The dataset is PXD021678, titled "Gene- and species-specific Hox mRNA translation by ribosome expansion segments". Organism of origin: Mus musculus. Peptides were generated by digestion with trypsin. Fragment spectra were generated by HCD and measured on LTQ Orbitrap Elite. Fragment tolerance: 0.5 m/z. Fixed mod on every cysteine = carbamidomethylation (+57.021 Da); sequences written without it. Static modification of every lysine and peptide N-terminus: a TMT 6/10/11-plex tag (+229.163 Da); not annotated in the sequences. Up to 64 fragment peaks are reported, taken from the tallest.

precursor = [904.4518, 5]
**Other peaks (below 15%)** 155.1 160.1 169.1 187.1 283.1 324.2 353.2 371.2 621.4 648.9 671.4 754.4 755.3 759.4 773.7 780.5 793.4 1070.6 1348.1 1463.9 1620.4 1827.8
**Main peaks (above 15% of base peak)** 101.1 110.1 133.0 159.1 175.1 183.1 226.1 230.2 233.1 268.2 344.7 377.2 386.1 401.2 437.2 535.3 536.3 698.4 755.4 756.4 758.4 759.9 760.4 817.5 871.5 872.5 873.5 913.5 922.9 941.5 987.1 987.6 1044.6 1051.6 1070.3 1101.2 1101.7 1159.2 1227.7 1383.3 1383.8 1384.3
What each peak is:
ion	m/z
Imm-H	110.1
Imm-W	159.1
y1	175.1
b3 2+	268.2
y3 2+	344.7
b1	377.2
b3	535.3
y3-NH3	671.4
b4	698.4
b5	755.4
b5 iso1	756.4
y11 2+	759.9
y12 2+	817.5
y22 3+	922.9
b6	941.5
y15 2+	987.1
y16 2+	1044.6
y17 2+	1101.2
y22 2+	1383.3
What it could be:
1. FSAYGWCPLGPQCPQSHDIDLIIDTDEAVAEDKRR - 99%
Modifications: only the fixed ones | Formula: C192[13C]8H307N51[15N]2O62S2 | Precursor mass error: +1.7 ppm | Intensity explained: 41% | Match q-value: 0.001 | From protein: Target of EGR1 protein 1 (Toe1, Q9D2E2) | Residues: 304-338 | Neutral mass: 4517.223 Da | Residues the ladder does not order: S2-A3, C7-C13, P14-D18, T25-D32, K33-R34